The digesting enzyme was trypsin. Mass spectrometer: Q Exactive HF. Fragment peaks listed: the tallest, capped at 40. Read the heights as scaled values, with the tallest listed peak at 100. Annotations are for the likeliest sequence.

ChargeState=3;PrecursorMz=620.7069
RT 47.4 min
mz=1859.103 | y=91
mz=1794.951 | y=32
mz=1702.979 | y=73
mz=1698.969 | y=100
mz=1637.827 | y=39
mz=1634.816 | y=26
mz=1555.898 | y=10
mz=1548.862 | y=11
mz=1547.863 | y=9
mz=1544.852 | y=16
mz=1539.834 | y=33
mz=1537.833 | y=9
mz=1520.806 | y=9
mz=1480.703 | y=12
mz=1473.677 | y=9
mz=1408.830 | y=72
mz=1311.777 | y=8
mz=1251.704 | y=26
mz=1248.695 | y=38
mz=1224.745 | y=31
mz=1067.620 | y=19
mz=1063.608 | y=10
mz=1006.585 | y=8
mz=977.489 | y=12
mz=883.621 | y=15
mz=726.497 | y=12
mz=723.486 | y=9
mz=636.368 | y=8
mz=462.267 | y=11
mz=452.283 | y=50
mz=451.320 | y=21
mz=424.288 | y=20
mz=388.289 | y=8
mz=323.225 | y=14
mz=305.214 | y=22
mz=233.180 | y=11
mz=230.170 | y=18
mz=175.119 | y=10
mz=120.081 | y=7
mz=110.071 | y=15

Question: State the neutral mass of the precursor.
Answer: From (m/z − 1.00728) × 3 we get 1859.099 Da.

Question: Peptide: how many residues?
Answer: Number of residues: 8.

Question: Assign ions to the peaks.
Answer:
m/z 451.320: y1 +K[+304.2071]
m/z 883.621: y2 +K[+304.2071]
m/z 1224.745: y5 +PED
m/z 1311.777: y6 +S
m/z 1408.830: y7 +P
m/z 452.283: b1 +[+304.2071]-F
m/z 636.368: b3 +PS
m/z 977.489: b6 +PED
m/z 424.288: a1
m/z 120.081: imm F
m/z 305.214: cleaved tag

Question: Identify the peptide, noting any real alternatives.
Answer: [+304.2071]-FPSPEDK[+304.2071]K[+304.2071]
Probability: 99%
Alternatives: none found